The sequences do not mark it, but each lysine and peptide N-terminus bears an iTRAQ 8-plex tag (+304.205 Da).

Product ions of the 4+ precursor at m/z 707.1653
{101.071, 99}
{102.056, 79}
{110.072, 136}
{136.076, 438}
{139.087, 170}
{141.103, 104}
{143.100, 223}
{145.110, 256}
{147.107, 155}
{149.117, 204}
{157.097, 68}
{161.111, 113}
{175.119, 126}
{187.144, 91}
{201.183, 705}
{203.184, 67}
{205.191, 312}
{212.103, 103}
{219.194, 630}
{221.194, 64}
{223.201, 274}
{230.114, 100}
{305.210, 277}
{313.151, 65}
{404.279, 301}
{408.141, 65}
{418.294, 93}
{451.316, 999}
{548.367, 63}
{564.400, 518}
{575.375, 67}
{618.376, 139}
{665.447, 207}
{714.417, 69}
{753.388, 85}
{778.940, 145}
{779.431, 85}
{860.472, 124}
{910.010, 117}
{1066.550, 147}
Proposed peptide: VVDVKYDEYVLTQTIK
ID confidence: 0.99
Molecular formula: C109[13C]21H213N28[15N]3O37
Theoretical neutral mass: 2824.6354 Da
Error: -1.2 ppm
Bonds covered: 10 of 15
Residues whose order the peaks leave open: V2-D3, V4-K5, Y6-D7, L11-Q13
Annotated peaks: 451.32 y1, 564.40 y2, 665.45 y3, 404.28 b1, 618.38 b3, 575.38 b5^2, 714.42 b7^2, 778.94 b8^2, 860.47 b9^2, 910.01 b10^2, 408.14 internal YDE, 101.07 immonium Q, 102.06 immonium E, 136.08 immonium Y, 305.21 cleaved tag

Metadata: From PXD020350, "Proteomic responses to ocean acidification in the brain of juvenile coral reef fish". Organism(s): Acanthochromis polyacanthus. Sample details: material: whole brain; time: juvenile, 5 weeks old; extract: protein, tryptic peptides, SCX fractionated; mixed channels: control and elevated CO2 (short-term, long-term, inter-generational) for sensitive and tolerant parental phenotypes. The digest was prepared with trypsin. The spectra were recorded on Q Exactive HF.